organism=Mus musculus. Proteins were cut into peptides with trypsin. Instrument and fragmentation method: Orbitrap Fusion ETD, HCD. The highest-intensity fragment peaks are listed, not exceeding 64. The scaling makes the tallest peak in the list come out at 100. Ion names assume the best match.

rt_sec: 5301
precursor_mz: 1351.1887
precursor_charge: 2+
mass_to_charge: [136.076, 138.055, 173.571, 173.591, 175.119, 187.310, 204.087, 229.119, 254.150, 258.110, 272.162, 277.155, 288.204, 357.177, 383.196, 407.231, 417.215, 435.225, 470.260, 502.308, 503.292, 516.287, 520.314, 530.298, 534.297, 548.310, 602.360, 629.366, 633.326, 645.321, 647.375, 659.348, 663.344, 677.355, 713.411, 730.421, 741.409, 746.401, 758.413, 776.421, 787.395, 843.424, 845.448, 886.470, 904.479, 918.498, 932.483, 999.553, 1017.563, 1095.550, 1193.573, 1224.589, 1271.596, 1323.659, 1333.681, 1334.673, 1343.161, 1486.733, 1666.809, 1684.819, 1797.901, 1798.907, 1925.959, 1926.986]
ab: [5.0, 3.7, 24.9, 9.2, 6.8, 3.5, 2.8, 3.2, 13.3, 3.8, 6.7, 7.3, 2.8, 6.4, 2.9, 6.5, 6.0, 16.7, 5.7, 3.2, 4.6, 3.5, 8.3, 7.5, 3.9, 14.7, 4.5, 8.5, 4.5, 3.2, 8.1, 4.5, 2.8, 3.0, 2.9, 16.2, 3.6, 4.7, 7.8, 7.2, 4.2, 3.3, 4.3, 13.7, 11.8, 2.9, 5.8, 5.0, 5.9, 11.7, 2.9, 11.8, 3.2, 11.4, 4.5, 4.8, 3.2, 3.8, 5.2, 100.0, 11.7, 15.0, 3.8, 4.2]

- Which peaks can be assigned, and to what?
  y14+ = 1684.819, b4+ = 435.225, y6+ = 730.421, y15+ isotope = 1798.907, b5+ = 548.310, b8-H2O+ = 886.470, b3-H2O+ = 254.150, y10+ = 1224.589, b8+ = 904.479, y9+ = 1095.550, y15+ = 1797.901, y11+ = 1323.659, b6-H2O+ = 629.366, a5+ = 520.314, b6+ = 647.375, b7-H2O+ = 758.413, b5-H2O+ = 530.298, internal LY = 277.155, b7+ = 776.421, y1+ = 175.119, b3+ = 272.162, a4+ = 407.231, internal VEQ = 357.177, b4-H2O+ = 417.215, b9+ = 1017.563, y8+ = 932.483, internal IVEQ = 470.260, y14-H2O+ = 1666.809, b9-H2O+ = 999.553, Y immonium = 136.076, y5+ = 602.360, y7+ = 845.448, y12+ = 1486.733, y16+ = 1925.959, internal EQ = 258.110, internal VE = 229.119, y2+ = 288.204

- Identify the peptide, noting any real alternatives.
  GTLYIVEQIPTYVEYSDQTNVLR
Assignment confidence: confident

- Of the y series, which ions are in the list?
  y1, y2, y5, y6, y7, y8, y9, y10, y11, y12, y14, y15 and y16.